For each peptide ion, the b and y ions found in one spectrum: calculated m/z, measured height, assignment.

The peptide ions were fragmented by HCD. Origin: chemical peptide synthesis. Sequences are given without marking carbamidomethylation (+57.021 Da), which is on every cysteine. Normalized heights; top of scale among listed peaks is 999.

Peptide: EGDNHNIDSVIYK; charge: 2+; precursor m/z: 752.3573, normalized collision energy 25
147.113:370 = y1+, 310.176:999 = y2+, 423.260:260 = y3+, 541.231:130 = b10++, 544.790:200 = y9++, 553.200:210 = b5+,
597.773:130 = b11++, 601.812:410 = y10++, 609.361:410 = y5+, 659.325:170 = y11++, 667.243:60 = b6+, 687.836:340 = y12++,
780.327:140 = b7+, 837.472:150 = y7+, 895.354:230 = b8+, 951.515:529 = y8+, 982.386:50 = b9+, 1081.454:340 = b10+,
1088.573:70 = y9+, 1194.539:719 = b11+, 1357.602:210 = b12+

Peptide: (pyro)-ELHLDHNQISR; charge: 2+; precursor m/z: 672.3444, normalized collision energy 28
175.119:170 = y1+, 262.151:200 = y2+, 362.182:999 = b3+, 375.235:120 = y3+, 377.701:20 = y6++, 475.266:320 = b4+,
485.230:50 = b8++, 491.757:80 = y8++, 503.294:130 = y4+, 541.773:20 = b9++, 560.286:679 = y9++, 585.289:10 = b10++,
590.293:589 = b5+, 616.828:10 = y10++, 617.337:360 = y5+, 727.352:130 = b6+, 754.395:689 = y6+, 841.395:90 = b7+,
869.422:749 = y7+, 969.454:90 = b8+, 982.506:400 = y8+, 1082.538:90 = b9+, 1169.570:50 = b10+

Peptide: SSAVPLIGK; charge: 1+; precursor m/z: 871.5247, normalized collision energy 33
147.113:30 = y1+, 204.134:130 = y2+, 246.108:190 = b3+, 317.218:300 = y3+, 345.177:130 = b4+, 430.302:40 = y4+,
442.230:80 = b5+, 527.355:999 = y5+, 555.314:100 = b6+, 626.424:30 = y6+, 668.398:50 = b7+, 697.461:10 = y7+